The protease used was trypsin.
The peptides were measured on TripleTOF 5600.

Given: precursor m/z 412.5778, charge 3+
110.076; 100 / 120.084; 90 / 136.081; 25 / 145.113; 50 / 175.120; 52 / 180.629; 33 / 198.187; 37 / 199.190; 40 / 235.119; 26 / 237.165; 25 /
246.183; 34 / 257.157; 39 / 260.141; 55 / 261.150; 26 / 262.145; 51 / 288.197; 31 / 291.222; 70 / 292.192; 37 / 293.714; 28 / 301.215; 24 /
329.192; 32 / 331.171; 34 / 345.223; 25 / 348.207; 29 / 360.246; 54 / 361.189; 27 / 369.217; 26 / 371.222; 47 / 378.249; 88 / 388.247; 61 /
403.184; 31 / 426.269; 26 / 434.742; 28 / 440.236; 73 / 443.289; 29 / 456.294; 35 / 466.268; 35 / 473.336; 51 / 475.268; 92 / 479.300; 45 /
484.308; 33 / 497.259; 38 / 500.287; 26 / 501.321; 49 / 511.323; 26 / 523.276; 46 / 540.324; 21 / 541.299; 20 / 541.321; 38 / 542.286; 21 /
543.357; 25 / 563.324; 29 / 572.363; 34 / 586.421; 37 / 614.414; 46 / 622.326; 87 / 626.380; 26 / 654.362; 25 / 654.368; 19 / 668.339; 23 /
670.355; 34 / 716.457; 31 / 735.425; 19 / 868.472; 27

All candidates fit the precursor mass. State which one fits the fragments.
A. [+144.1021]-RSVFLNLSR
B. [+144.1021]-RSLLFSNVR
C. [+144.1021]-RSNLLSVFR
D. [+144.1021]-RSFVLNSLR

The answer is B, [+144.1021]-RSLLFSNVR. Matched b and y fragment ions: 3 for A, 8 for B, 3 for C and 3 for D.

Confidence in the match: 99%
Annotation: y1 at 175.120, y4 at 475.268, y5 at 622.326, y6 at 735.425, b1 at 301.215, b2 at 388.247, b3 at 501.321, b4 at 614.414, y2-NH3 at 257.157, b2-NH3 at 371.222, b3-NH3 at 484.308, a2 at 360.246, a3 at 473.336, a4 at 586.421, F immonium at 120.084